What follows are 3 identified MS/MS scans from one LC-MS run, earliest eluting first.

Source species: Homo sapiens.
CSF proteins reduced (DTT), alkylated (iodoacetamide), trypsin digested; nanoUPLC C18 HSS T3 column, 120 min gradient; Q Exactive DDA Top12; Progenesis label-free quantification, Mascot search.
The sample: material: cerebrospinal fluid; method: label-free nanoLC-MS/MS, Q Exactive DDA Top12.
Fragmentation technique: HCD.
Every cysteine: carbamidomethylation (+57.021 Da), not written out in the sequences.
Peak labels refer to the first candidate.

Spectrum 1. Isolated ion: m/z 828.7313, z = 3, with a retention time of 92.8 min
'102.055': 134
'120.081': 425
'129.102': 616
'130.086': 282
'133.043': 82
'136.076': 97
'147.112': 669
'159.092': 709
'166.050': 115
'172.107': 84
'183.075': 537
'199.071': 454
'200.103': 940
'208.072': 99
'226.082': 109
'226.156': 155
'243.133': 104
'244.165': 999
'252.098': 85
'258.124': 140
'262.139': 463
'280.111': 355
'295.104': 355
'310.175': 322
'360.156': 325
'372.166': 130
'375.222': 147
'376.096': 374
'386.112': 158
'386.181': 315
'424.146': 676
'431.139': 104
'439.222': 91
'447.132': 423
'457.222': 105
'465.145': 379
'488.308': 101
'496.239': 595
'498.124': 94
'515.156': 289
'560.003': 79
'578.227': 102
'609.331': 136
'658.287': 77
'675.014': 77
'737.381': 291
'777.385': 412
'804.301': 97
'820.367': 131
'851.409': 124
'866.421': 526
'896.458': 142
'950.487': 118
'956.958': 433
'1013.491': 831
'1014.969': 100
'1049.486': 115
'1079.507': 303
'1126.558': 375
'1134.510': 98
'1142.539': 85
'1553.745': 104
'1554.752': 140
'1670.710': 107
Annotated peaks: 147.112 -> y1 +K; 262.139 -> y2 +D; 375.222 -> y3 +I; 488.308 -> y4 +L; 896.458 -> y8; 1553.745 -> y14; 777.385 -> y14++; 956.958 -> y17++ +PFD; 1049.486 -> y19++ +AN; 1142.539 -> y20++ +W; 200.103 -> b2 +AQ; 386.181 -> b3 +W; 457.222 -> b4 +A; 129.102 -> y1-H2O; 130.086 -> y1-NH3; 183.075 -> b2-NH3; 172.107 -> a2; 360.156 -> internal PFD; 372.166 -> internal WAN; 102.055 -> imm. E; 120.081 -> imm. F; 159.092 -> imm. W; 1554.752 -> y14 isotope
Proposed peptide: AQWANPFDPSKTEDSSSFLIDK at M+1, probability 90%
Monoisotopic mass: 2482.1652 Da

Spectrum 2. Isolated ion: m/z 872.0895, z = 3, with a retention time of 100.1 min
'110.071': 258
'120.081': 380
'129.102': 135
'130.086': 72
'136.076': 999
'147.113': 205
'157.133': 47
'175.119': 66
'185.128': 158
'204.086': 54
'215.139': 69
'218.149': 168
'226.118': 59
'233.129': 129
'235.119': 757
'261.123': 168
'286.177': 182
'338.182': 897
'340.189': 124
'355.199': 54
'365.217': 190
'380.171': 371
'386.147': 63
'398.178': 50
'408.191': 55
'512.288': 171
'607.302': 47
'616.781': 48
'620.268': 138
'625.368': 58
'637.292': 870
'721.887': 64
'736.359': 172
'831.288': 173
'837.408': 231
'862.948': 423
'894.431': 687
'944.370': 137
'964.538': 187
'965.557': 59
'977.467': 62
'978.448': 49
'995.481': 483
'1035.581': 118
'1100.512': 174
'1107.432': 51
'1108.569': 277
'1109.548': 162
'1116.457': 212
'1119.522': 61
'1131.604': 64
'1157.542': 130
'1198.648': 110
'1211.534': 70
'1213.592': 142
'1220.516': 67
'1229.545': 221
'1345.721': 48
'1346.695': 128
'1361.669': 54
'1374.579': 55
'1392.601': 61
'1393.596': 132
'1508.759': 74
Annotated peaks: 175.119 -> y1 +R; 338.182 -> y2 +Y; 637.292 -> y5 +PSD; 736.359 -> y6 +V; 837.408 -> y7 +T; 894.431 -> y8 +G; 995.481 -> y9 +T; 1108.569 -> y10 +L; 185.128 -> b2 +AL; 286.177 -> b3 +T; 1116.457 -> b11; 1229.545 -> b12 +L; 1392.601 -> b13 +Y; 620.268 -> y5-NH3; 977.467 -> y9-H2O; 978.448 -> y9-NH3; 365.217 -> b4-H2O; 1211.534 -> b12-H2O; 157.133 -> a2; 215.139 -> internal LT; 226.118 -> internal PQ; 355.199 -> internal GTVP; 386.147 -> internal PQC; 136.076 -> imm. Y; 1393.596 -> b13 isotope
Proposed peptide: ALTPQCGSGEDLYILTGTVPSDYR at M+1, probability 90%
Monoisotopic mass: 2612.2428 Da

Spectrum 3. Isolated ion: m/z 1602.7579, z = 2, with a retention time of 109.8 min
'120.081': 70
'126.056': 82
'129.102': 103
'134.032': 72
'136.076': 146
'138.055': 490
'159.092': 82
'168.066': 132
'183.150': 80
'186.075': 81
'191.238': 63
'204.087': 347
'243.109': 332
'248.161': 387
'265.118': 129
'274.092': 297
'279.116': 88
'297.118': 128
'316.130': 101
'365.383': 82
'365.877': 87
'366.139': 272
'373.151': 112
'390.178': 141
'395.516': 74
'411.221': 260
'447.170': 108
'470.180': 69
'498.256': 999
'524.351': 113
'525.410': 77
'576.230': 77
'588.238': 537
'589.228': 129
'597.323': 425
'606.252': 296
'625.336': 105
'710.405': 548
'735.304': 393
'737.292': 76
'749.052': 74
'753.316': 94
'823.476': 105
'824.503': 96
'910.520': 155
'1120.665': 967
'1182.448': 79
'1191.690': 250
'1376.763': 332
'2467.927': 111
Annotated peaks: 248.161 -> y2 +TK; 411.221 -> y3 +Y; 498.256 -> y4 +S; 597.323 -> y5 +V; 710.405 -> y6 +L; 823.476 -> y7 +L; 910.520 -> y8 +S; 1120.665 -> y10 +PL; 1191.690 -> y11 +A; 1376.763 -> y13 +GQ; 606.252 -> b5; 753.316 -> b6 +F; 129.102 -> y1-H2O; 588.238 -> b5-H2O; 589.228 -> b5-NH3; 735.304 -> b6-H2O; 1182.448 -> b9-NH3; 265.118 -> a2; 243.109 -> internal NQ; 279.116 -> internal FM; 316.130 -> internal WE; 390.178 -> internal NQF; 447.170 -> internal MWE; 120.081 -> imm. F; 136.076 -> imm. Y; 159.092 -> imm. W
Proposed peptide: EYANQFMWEYSTNYGQAPLSLLVSYTK at M+1, probability 90%
Monoisotopic mass: 3202.4958 Da